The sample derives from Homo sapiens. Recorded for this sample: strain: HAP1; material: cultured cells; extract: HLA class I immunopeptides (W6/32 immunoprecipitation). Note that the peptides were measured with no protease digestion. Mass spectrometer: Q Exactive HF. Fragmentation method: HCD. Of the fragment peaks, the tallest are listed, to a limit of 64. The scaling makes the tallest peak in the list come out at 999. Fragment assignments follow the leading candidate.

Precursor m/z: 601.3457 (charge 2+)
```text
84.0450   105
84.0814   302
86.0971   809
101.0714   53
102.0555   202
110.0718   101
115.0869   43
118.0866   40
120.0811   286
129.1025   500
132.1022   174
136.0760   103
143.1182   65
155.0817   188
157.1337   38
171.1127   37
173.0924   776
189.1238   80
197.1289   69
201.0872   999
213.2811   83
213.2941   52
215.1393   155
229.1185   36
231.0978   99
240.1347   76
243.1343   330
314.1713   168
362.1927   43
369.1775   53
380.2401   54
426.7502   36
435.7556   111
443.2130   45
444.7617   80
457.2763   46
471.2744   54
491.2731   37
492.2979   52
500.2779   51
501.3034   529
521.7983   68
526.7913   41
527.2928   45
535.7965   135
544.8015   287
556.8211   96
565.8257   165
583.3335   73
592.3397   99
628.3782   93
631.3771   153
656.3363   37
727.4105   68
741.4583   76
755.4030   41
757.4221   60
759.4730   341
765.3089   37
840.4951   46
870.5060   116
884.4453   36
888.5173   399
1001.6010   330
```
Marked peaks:
132.1022 → y1 +L
362.1927 → y3 +TE
631.3771 → y5 +RL
759.4730 → y6 +K
380.2401 → y6++
888.5173 → y7 +E
444.7617 → y7++
1001.6010 → y8 +L
501.3034 → y8++
565.8257 → y9++ +E
201.0872 → b2 +AE
314.1713 → b3 +L
443.2130 → b4 +E
727.4105 → b6 +KR
840.4951 → b7 +L
471.2744 → b8++ +T
535.7965 → b9++ +E
243.1343 → y2-H2O
741.4583 → y6-H2O
870.5060 → y7-H2O
435.7556 → y7-H2O++
492.2979 → y8-H2O++
556.8211 → y9-H2O++
526.7913 → b9-H2O++
173.0924 → a2
592.3397 → prec-H2O++
197.1289 → LT-H2O internal
215.1393 → LT internal
231.0978 → TE internal
84.0450 → imm(E-H2O)
84.0814 → imm(K-NH3)
86.0971 → imm(L/I)
102.0555 → imm(E)
527.2928 → b9-H2O++ iso1
Best candidate: AELEKRLTEL
Estimated probability: 0.99
Other candidates: nothing close
Modifications: none
Chemical formula: C52H92N14O18
Explained intensity: 73%
Taxon: Homo sapiens
Observed mass: 1200.677 Da
Residues whose order the peaks leave open: none